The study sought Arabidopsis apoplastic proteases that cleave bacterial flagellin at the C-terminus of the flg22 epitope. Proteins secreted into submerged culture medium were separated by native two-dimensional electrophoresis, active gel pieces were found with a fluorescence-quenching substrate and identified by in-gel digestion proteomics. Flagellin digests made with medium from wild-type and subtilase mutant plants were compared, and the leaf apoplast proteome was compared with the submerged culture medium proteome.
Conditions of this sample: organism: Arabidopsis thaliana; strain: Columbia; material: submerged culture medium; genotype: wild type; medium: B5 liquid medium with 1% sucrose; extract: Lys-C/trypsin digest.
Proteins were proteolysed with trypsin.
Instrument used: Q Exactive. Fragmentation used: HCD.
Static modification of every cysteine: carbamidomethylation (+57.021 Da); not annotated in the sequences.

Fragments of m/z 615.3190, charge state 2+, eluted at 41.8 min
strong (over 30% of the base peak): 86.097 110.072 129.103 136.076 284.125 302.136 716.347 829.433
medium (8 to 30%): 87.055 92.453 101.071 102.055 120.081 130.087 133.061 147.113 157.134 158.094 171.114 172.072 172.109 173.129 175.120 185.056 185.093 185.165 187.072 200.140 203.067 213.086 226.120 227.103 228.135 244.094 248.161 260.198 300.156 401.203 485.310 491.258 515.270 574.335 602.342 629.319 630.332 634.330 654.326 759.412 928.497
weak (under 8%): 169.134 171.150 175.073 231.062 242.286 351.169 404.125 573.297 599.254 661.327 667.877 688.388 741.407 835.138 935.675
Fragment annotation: 86.097 [imm. L/I] | 158.094 [y1-NH3] | 175.073 [a2] | 175.120 [y1] | 185.056 [b2-H2O] | 203.067 [b2] | 284.125 [b3-H2O] | 302.136 [b3] | 401.203 [b4] | 515.270 [y4] | 629.319 [y6] | 716.347 [y7] | 829.433 [y8] | 928.497 [y9]
Possible identities:
- DSVVLSGGPGWR (prob. 99%)
PTMs: none; Monoisotopic mass: 1228.6200 Da; Cleavages seen: 7 of 11; Observed mass: 1228.623 Da